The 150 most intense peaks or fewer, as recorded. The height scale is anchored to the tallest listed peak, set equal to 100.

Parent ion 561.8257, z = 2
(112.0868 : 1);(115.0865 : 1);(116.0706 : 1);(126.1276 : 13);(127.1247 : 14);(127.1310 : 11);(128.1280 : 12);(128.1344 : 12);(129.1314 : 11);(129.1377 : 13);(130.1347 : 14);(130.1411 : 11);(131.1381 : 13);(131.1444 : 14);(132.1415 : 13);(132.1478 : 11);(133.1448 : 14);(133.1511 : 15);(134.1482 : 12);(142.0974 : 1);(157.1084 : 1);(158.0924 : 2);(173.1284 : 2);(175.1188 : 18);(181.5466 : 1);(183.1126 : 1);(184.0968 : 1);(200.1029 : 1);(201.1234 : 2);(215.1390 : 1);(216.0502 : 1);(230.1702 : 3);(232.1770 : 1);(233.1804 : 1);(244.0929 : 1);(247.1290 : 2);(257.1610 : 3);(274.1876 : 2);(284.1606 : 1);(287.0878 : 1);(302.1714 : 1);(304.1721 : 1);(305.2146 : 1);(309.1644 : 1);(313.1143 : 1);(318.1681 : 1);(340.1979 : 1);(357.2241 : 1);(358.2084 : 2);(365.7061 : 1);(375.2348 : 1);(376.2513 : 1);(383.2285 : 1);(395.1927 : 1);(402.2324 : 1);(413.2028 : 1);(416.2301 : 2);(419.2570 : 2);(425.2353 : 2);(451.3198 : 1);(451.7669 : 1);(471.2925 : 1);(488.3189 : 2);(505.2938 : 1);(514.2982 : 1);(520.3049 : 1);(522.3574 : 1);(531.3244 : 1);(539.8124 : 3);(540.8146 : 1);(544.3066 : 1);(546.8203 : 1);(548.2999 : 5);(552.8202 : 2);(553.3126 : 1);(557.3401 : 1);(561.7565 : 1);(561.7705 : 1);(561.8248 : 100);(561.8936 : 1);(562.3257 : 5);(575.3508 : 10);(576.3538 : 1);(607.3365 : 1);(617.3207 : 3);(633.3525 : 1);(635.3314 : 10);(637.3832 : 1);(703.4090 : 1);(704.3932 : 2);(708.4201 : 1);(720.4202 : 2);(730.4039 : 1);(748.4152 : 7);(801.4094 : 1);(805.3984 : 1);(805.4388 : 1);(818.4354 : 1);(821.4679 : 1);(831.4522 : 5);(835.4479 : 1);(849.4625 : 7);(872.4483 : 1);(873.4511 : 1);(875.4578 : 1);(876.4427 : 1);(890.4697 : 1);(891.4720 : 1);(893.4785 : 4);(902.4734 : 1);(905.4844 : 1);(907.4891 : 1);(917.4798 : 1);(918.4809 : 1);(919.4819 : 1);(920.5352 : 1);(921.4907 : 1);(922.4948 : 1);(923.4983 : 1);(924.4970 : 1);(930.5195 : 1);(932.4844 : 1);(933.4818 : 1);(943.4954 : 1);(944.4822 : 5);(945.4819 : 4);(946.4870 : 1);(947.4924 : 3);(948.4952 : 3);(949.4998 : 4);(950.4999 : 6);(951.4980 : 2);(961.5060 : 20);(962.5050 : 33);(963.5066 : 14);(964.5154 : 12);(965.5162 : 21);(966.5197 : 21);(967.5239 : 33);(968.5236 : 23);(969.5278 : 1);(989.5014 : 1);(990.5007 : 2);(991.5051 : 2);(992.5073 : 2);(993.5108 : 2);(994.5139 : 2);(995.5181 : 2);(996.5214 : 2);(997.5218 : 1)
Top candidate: (tmtpro)-NESLTVR
Est. probability: 0.99
Mods: a TMTpro tag on the N-terminus
Monoisotopic mass: 1121.6365 Da
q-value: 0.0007
Taxon: Mus musculus
Neutral mass: 1121.637 Da
Order taken from the database: none
Assignments:
175.1188 y1
274.1876 y2
375.2348 y3
488.3189 y4
575.3508 y5
704.3932 y6
419.2570 b1
548.2999 b2
635.3314 b3
748.4152 b4
849.4625 b5
157.1084 y1-H2O
158.0924 y1-NH3
257.1610 y2-NH3
357.2241 y3-H2O
358.2084 y3-NH3
471.2925 y4-NH3
557.3401 y5-H2O
617.3207 b3-H2O
730.4039 b4-H2O
831.4522 b5-H2O
930.5195 b6-H2O
520.3049 a2
607.3365 a3
720.4202 a4
821.4679 a5
552.8202 parent-H2O 2+
553.3126 parent-NH3 2+
561.8248 parent 2+
284.1606 int. SLT-H2O
302.1714 int. SLT
112.0868 Imm-R-NH3
305.2146 tag ion
126.1276 tag reporter
127.1247 tag reporter
127.1310 tag reporter
128.1280 tag reporter
128.1344 tag reporter
129.1314 tag reporter
129.1377 tag reporter
130.1347 tag reporter
130.1411 tag reporter
131.1381 tag reporter
131.1444 tag reporter
132.1415 tag reporter
132.1478 tag reporter
133.1448 tag reporter
133.1511 tag reporter
134.1482 tag reporter
562.3257 parent 2+ M+1
576.3538 y5 M+1

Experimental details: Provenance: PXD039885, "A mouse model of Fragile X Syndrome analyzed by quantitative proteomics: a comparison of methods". The sample analysed here came from Mus musculus. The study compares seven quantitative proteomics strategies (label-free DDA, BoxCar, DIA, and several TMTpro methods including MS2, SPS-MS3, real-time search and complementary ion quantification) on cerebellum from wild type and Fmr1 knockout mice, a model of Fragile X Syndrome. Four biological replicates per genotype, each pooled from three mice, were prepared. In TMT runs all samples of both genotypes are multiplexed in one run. Experimental condition: material: cerebellum; tmt mix: wild type and Fmr1 knockout. Proteins were proteolysed with trypsin. Data were collected with HCD fragmentation on Orbitrap Eclipse.